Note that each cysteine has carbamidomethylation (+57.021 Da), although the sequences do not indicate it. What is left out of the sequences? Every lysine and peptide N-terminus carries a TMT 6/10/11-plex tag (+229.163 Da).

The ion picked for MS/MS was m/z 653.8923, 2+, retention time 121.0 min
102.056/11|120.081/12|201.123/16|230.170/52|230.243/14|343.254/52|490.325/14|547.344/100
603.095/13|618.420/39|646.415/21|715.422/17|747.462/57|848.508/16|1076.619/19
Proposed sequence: IFGVTTLDIV - 99%
Modifications: only the fixed ones | Molecular formula: C59[13C]4H104N11[15N]O17 | Precursor mass error: -3.6 ppm | Intensity explained: 88% | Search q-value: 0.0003 | Protein match: Malate dehydrogenase (mdh2, Q7T334) | Protein positions: 165-174 | Termini: one end was not made by the enzyme
Ions assigned: 547.344 = b(3), 747.462 = b(5), 230.170 = whole tag, 343.254 = b(1), 618.420 = a(4), 646.415 = b(4), 1076.619 = b(8), 848.508 = b(6), 201.123 = VT internal, 490.325 = b(2), 120.081 = immonium F

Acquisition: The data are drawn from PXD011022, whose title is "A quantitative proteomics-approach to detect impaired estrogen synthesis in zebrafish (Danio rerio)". Taxon: Danio rerio. Tissue homogenized in urea/thiourea/CHAPS/TEAB; TCEP reduction, iodoacetamide alkylation, overnight trypsin digestion; TMT-6plex labelling and pooling; nanoLC gradient 5–95% acetonitrile, data-dependent acquisition on Q Exactive. Conditions of this sample: material: liver; time: 21 days exposure. Cleaved with trypsin. Instrument used: Q Exactive.